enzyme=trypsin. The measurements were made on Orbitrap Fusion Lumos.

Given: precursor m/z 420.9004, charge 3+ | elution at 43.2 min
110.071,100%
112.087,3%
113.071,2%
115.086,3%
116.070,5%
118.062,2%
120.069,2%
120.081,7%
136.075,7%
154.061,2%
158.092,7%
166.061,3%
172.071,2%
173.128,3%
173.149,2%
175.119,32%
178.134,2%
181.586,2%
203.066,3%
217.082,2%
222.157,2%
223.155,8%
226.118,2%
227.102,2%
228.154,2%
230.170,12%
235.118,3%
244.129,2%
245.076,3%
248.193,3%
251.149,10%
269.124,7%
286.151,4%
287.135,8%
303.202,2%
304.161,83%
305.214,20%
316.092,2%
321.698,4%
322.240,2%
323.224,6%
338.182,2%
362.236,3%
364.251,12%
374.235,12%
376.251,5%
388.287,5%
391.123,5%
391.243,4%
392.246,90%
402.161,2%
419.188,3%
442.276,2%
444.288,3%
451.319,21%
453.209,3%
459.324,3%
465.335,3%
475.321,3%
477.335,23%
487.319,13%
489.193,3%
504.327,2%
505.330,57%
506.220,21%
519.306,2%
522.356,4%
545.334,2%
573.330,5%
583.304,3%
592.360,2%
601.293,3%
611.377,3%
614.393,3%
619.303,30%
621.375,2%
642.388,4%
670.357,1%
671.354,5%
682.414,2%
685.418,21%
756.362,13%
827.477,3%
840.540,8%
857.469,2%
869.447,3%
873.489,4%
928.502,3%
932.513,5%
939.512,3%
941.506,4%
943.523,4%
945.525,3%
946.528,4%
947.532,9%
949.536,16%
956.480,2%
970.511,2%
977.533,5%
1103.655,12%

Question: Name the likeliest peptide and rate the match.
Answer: [TMTpro]-SIHLSDER, 0.99

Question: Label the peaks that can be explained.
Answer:
ion	m/z
imm(H)	110.071
b1+	392.246
y2+	304.161
b2+	505.330
y1+	175.119
y5+	619.303
a2+	477.335
y4+	506.220
intact tag	305.214
b2-H2O+	487.319
y6+	756.362
a1+	364.251
internal-IH	251.149
internal-IH-CO	223.155
y2-NH3+	287.135
y1-NH3+	158.092
b3++	321.698
y2-H2O+	286.151
b3+	642.388
imm(R-NH3)	112.087
internal-SD	203.066
internal-DE	245.076
internal-HLSD	453.209
y7+	869.447
y5-H2O+	601.293
y4-NH3+	489.193
a3+	614.393
b6-H2O+	939.512
y3+	419.188
y3-NH3+	402.161
internal-HLS	338.182
internal-DE-CO	217.082